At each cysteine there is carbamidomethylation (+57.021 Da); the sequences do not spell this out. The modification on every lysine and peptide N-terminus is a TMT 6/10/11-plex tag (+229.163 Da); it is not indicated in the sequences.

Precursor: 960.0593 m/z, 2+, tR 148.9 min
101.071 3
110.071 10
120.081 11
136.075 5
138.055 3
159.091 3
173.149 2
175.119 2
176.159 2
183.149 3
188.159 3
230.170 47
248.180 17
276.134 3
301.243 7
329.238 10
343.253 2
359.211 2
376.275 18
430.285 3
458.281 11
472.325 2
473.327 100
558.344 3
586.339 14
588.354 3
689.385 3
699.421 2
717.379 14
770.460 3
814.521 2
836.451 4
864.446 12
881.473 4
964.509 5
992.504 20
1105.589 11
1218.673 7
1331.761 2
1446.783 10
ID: VEQMFQILLDPK (99%)
Modifications: only the fixed ones; Elemental formula: C83[13C]8H149N17[15N]2O23S; Intensity explained: 83%; Protein's organism: Mus musculus; Neutral mass: 1918.104 Da
Annotated peaks: [(376.275, "y(1)"), (473.327, "y(2)"), (588.354, "y(3)"), (814.521, "y(5)"), (329.238, "b(1)"), (458.281, "b(2)"), (586.339, "b(3)"), (717.379, "b(4)"), (864.446, "b(5)"), (992.504, "b(6)"), (1105.589, "b(7)"), (1218.673, "b(8)"), (1331.761, "b(9)"), (1446.783, "b(10)"), (301.243, "a(1)"), (430.285, "a(2)"), (558.344, "a(3)"), (689.385, "a(4)"), (836.451, "a(5)"), (964.509, "a(6)"), (276.134, "int FQ"), (101.071, "immonium Q"), (120.081, "immonium F"), (230.170, "whole tag")]

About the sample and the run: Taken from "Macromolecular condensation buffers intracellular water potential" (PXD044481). Organism(s): Mus musculus. Conditions of this sample: material: primary lung fibroblasts; tmt channels: control, hypoosmotic, hyperosmotic, low temperature, high temperature (duplicates) mixed in one run. The proteins underwent trypsin digestion. The peptide ions were fragmented by HCD; the mass spectrometer was Q Exactive.